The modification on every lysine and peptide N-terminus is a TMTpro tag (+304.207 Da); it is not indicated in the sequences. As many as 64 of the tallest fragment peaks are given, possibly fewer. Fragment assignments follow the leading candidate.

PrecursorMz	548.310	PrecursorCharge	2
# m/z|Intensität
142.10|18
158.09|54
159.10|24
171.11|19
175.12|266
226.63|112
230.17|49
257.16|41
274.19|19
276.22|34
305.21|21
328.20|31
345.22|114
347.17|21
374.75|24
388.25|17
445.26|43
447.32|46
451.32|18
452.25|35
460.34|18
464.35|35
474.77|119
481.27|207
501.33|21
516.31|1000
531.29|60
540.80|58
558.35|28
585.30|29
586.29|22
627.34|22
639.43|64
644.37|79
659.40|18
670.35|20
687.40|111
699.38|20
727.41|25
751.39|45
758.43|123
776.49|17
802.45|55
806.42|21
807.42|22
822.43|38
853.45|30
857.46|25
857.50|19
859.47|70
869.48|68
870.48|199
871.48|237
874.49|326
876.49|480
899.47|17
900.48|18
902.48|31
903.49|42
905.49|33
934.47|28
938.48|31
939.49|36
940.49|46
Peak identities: 175.12 is y1 +R; 274.19 is y2 +V; 345.22 is y3 +A; 531.29 is y5 +GE; 644.37 is y6 +L; 452.25 is b1 +M(+15.99); 751.39 is b4 +LGE; 822.43 is b5 +A; 158.09 is y1-NH3; 257.16 is y2-NH3; 328.20 is y3-NH3; 627.34 is y6-NH3; 501.33 is b2-CH4SO; 558.35 is b3-CH4SO; 687.40 is b4-CH4SO; 758.43 is b5-CH4SO; 857.50 is b6-CH4SO; 903.49 is b6-H2O; 516.31 is parent-CH4SO++; 305.21 is whole tag
Putative peptide: M(+15.99)LGEAVR (confidence 99%)
Modifications: oxidation on M1 | Theoretical neutral mass: 1094.6079 Da | Matched intensity: 43% | Backbone bonds with an ion: 5 of 6 | Protein match: Ryanodine receptor 1 (Ryr1, E9PZQ0) | Residues: 1816-1822 | Taxon: Mus musculus | Precursor neutral mass: 1094.605 Da

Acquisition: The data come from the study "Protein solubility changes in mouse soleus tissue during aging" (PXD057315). The sample was prepared from Mus musculus. The study examines how protein solubility changes in mouse soleus muscle during aging, profiling soluble and insoluble (insolubilome) protein fractions. Samples were multiplexed with 18-plex TMT, so each run holds a mix of conditions; the runs are basic pH reverse phase fractions of one TMT mix. Recorded for this sample: run type: fraction series; material: soleus muscle; fraction: 54. Peptides were produced with trypsin as the protease. Spectra were recorded on Orbitrap Exploris 480 using HCD fragmentation.